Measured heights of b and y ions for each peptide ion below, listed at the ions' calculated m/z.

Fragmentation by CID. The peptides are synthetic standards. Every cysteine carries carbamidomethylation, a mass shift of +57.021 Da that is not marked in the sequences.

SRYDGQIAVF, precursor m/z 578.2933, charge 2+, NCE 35
166.086 1 y1+
244.140 1 b2+
265.155 6 y2+
290.130 1 b5++
336.192 2 y3+
354.159 1 b6++
407.204 1 b3+
410.701 1 b7++
446.220 23 b8++
449.276 2 y4+
495.754 100 b9++
522.231 1 b4+
579.252 1 b5+
634.356 1 y6+
707.311 3 b6+
749.383 1 y7+
820.395 6 b7+
891.432 19 b8+
912.446 1 y8+
990.500 10 b9+

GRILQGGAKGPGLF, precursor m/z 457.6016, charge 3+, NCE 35
166.086 10 y1+
214.130 1 b2+
220.653 1 b4++
279.170 1 y2+
284.682 5 b5++
313.193 1 b6++
327.214 1 b3+
336.192 1 y3+
341.703 2 b7++
345.203 1 y7++
373.713 2 y8++
377.222 4 b8++
402.224 3 y9++
433.245 1 y4+
440.298 2 b4+
441.269 3 b9++
466.253 1 y10++
469.780 1 b10++
490.266 1 y5+
518.307 1 b11++
522.795 1 y11++
546.817 5 b12++
568.357 4 b5+
579.338 1 y12++
603.359 100 b13++
618.361 3 y6+
625.378 1 b6+
682.399 1 b7+
689.398 2 y7+
746.420 1 y8+
753.437 2 b8+
803.441 4 y9+
881.532 1 b9+
931.500 1 y10+

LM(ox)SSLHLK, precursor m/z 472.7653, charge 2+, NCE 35
147.113 2 y1+
260.197 6 y2+
261.127 21 b2+
299.190 1 y5++
342.706 1 y6++
343.171 1 b6++
348.159 3 b3+
397.256 6 y3+
399.713 1 b7++
416.223 25 y7++
435.191 1 b4+
510.340 3 y4+
548.275 1 b5+
597.372 9 y5+
684.404 100 y6+
685.334 26 b6+
798.418 11 b7+
831.439 6 y7+

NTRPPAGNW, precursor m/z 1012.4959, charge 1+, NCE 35
319.140 1 y2+
372.199 16 b3+
376.162 1 y3+
447.199 1 y4+
469.252 1 b4+
544.251 9 y5+
566.305 3 b5+
637.342 3 b6+
641.304 100 y6+
694.363 5 b7+
797.405 7 y7+
808.406 34 b8+
898.453 8 y8+